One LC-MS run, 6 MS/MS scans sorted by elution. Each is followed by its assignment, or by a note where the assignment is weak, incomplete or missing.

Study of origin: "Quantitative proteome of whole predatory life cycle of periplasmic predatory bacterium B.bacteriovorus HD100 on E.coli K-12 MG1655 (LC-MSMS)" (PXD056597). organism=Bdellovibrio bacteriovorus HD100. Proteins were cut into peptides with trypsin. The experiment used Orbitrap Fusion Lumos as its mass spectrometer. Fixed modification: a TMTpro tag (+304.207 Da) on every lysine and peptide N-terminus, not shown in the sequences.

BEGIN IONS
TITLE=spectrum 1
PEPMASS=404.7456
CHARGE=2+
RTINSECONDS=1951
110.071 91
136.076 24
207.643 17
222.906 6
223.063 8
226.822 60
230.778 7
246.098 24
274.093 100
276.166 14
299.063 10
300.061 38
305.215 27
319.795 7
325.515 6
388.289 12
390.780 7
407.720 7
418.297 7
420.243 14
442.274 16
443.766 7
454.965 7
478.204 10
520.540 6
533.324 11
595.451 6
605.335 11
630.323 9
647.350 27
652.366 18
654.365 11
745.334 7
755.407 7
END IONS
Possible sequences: not identified

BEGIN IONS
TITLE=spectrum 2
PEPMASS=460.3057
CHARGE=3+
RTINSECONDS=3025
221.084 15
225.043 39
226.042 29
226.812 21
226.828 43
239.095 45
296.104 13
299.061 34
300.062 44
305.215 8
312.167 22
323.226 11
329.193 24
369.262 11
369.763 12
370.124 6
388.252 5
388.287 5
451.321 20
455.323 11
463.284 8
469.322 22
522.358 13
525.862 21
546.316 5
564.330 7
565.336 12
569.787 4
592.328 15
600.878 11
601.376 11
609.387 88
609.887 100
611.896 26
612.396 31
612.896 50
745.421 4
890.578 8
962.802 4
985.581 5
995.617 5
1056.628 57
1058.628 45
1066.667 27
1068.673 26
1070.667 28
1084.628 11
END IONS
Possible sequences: no peptide assigned

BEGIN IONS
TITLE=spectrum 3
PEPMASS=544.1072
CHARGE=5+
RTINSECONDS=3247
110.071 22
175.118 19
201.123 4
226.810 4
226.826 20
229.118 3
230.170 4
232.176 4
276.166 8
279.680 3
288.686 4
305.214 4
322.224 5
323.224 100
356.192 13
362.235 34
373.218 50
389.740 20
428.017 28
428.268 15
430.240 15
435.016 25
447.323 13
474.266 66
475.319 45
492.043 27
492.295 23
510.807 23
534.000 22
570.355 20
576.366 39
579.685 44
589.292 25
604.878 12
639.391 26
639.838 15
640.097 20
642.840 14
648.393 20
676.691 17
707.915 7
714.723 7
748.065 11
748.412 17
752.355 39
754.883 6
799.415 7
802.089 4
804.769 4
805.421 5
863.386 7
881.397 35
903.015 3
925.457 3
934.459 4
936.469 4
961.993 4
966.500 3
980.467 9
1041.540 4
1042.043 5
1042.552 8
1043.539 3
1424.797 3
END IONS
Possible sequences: unknown

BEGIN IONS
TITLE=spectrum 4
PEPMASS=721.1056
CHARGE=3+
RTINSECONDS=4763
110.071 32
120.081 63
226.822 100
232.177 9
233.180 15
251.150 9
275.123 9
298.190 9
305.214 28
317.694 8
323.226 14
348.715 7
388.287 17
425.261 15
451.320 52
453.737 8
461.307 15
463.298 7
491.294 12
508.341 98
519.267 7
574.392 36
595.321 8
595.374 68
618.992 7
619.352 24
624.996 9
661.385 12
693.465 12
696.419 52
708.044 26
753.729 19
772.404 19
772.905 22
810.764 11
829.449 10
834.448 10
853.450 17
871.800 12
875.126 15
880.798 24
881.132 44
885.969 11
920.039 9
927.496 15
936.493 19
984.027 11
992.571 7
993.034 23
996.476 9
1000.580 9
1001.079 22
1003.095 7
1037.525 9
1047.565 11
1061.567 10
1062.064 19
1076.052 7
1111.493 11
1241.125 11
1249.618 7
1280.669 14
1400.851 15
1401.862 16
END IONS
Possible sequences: unidentified

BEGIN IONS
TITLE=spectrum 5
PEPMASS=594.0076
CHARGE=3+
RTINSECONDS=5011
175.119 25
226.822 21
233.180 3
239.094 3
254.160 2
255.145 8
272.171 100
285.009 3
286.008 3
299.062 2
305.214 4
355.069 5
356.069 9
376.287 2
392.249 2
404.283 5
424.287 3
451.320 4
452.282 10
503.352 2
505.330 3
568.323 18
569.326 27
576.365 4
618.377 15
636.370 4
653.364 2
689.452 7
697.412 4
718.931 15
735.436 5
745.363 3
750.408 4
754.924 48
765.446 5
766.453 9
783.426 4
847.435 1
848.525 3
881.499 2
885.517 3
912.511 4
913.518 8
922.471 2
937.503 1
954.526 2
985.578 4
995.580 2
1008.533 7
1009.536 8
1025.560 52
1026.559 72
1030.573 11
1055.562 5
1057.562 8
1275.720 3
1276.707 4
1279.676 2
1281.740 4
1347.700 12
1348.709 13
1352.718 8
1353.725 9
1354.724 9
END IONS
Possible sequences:
1. FPSVLFLERDPR (probable)
Intensity explained: 33%
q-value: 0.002
Residues whose order the peaks leave open: P2-S3, L7-R9
Ion assignments: 175.119 y1, 254.160 y2-H2O, 255.145 y2-NH3, 272.171 y2, 305.214 cleaved tag, 424.287 a1, 452.282 b1, 636.370 b3, 697.412 b9²⁺, 735.436 b4, 754.924 b10²⁺, 848.525 b5, 995.580 b6

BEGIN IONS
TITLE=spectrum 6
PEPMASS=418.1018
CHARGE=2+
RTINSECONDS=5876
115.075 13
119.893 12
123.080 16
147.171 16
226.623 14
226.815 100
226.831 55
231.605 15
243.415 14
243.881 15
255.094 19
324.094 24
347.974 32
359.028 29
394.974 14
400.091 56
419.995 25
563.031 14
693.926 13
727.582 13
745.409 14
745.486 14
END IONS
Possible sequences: unknown